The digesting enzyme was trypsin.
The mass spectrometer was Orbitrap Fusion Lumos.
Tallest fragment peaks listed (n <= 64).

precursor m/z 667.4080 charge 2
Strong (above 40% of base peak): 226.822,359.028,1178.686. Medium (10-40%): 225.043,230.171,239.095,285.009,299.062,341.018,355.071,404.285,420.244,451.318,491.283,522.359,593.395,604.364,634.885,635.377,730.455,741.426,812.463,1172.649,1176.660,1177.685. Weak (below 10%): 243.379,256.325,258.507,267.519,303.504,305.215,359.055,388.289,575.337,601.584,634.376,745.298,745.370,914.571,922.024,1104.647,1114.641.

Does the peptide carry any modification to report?
Yes. Modification(s): a TMTpro tag on the N-terminus and a TMTpro tag on K7.

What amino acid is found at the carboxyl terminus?
Lysine, i.e. K.

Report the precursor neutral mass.
Using (m/z − 1.00728) × 2, the mass is 1332.801 Da.

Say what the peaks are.
y1 (451.318), y2 (522.359), y3 (593.395), y4 (730.455), y6 (914.571), b1 (420.244), b2 (491.283), b3 (604.364), b4 (741.426), b5 (812.463), tag ion (305.215)

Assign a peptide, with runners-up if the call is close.
[TMTpro]-DAIHAAK[TMTpro]
P(correct): 0.99